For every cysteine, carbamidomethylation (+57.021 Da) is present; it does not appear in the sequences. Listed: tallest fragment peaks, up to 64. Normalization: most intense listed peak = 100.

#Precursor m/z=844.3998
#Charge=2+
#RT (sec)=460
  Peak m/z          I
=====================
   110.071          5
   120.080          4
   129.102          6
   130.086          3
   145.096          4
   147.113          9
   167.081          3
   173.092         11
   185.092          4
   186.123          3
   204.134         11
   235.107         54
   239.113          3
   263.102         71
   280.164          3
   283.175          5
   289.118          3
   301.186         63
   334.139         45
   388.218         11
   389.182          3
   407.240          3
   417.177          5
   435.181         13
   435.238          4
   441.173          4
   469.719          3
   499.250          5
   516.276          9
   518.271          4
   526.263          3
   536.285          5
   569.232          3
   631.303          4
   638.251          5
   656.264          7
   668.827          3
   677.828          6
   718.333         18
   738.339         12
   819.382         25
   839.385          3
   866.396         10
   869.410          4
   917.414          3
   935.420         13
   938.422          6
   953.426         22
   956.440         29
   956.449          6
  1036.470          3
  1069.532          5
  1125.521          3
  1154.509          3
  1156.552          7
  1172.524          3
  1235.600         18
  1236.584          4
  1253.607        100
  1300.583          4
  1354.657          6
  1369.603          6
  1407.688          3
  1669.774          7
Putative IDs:
1) DFATPSLHTSDQSPGK (0.99)
Modified residues: none
Formula: C72H110N20O27
Monoisotopic mass: 1686.7849 Da
Share of listed intensity explained: 82%
Bond coverage: 14 of 15
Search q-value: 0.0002
Observed mass: 1686.785 Da
Order not shown by the fragments: D1-F2
Assignments: 110.071: immonium H | 120.080: immonium F | 129.102: y1-H2O | 130.086: y1-NH3 | 145.096: int. AT-CO | 147.113: y1 | 167.081: int. PS-H2O | 173.092: int. AT | 185.092: int. PS | 186.123: y2-H2O | 204.134: y2 | 235.107: a2 | 239.113: int. HT | 263.102: b2 | 283.175: y3-H2O | 301.186: y3 | 334.139: b3 | 388.218: y4 | 417.177: b4-H2O | 441.173: int. HTSD | 469.719: y9-H2O(2+) | 499.250: y5-NH3 | 516.276: y5 | 526.263: y10-H2O(2+) | 536.285: int. PSLHT | 631.303: y6 | 668.827: y13-H2O(2+) | 677.828: y13(2+) | 718.333: y7 | 819.382: y8 | 869.410: b8 | 938.422: y9-H2O | 956.440: y9 | 1069.532: y10 | 1154.509: b11-H2O | 1156.552: y11 | 1172.524: b11 | 1235.600: y12-H2O | 1236.584: y12-NH3 | 1253.607: y12 | 1300.583: b12 | 1354.657: y13 | 1369.603: b13-H2O | 1407.688: y14-H2O

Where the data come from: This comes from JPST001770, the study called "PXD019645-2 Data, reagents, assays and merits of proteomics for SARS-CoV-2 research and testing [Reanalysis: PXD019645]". Cleaved with trypsin. For these measurements the instrument was Orbitrap Fusion Lumos.